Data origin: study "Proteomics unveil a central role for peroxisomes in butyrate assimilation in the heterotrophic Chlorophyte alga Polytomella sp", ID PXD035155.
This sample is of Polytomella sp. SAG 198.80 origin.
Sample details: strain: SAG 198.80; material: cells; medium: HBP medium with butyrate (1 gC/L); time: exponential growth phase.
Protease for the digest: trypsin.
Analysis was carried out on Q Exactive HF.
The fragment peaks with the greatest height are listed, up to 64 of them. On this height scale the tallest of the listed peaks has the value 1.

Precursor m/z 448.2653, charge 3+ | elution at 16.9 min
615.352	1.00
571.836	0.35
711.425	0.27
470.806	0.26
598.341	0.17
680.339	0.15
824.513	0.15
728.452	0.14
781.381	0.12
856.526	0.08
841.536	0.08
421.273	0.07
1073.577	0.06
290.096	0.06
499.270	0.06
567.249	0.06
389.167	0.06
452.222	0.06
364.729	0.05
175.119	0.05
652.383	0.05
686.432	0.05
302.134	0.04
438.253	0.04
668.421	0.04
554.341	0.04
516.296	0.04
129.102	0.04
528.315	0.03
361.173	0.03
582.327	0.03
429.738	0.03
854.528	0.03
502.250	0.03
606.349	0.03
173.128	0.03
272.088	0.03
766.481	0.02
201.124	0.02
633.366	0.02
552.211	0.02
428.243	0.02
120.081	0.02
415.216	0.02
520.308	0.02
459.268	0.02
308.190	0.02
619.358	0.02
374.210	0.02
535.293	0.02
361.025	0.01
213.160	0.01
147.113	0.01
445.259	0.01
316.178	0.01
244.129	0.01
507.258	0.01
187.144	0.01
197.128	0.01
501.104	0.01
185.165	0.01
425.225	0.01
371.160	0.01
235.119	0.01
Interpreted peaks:
ion	m/z
y1 +R	175.119
y3 +NR	445.259
y4 +A	516.296
y5^2 +V	308.190
y6 +I	728.452
y6^2	364.729
y7 +I	841.536
y7^2	421.273
y8^2 +V	470.806
y9^2 +D	528.315
y10^2 +S	571.836
y11^2 +S	615.352
b2 +IS	201.124
b5 +SDV	502.250
y4-NH3	499.270
y5-NH3	598.341
y6-NH3	711.425
y7-NH3	824.513
y11-H2O^2	606.349
a2	173.128
internal-VI-CO	185.165
internal-VI	213.160
internal-SSD-H2O	272.088
internal-SSD	290.096
internal-SDV	302.134
internal-SSDV	389.167
internal-SDVI	415.216
Best hit: ISSDVIIVANRR
Posterior probability: 99%
Mods: none | Elemental formula: C57H103N19O18 | Explained intensity: 72% | Cleavages seen: 10 of 11 | Protein: 40S ribosomal protein S7 (PPAR00522_LOCUS22298, A0A7S0YU64) | Residues: 87-98 | Observed mass: 1341.774 Da | Order taken from the database: N10-R11